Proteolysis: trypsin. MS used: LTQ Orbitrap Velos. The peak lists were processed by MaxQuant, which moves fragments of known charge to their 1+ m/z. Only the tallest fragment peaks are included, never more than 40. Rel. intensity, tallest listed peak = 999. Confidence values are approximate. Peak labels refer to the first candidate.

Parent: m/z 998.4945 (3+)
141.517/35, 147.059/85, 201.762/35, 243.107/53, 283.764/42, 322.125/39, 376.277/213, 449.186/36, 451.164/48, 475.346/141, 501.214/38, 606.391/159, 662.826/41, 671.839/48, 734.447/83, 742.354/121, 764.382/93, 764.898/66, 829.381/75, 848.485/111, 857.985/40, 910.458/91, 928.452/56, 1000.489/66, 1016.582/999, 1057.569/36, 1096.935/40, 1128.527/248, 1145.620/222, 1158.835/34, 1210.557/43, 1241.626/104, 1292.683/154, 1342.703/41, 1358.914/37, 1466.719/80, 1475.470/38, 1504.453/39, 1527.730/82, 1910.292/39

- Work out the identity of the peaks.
  243.107 int NQ, 322.125 int C[Propionamide]F, 376.277 y1, 451.164 int C[Propionamide]FE, 475.346 y2, 501.214 b4, 606.391 y3, 662.826 b12-H2O²⁺, 671.839 b12²⁺, 734.447 y4, 742.354 b6, 764.382 b14²⁺, 829.381 b7, 848.485 y5, 910.458 b8-H2O, 928.452 b8, 1016.582 y7, 1128.527 b10, 1145.620 y8, 1241.626 b11, 1292.683 y9, 1466.719 y10, 1527.730 b14

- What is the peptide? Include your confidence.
  AYHEQLSVAEITNAC[Propionamide]FEPANQMVK[TMT6plex] (prob. 0.99)

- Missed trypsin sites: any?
  Zero missed sites.

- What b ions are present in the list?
  b4, b6, b7, b8, b10, b11, b12 and b14.

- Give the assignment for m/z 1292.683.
  What appears at m/z 1292.683 is y9, namely the last 9 residues (FEPANQMVK), charge 1+.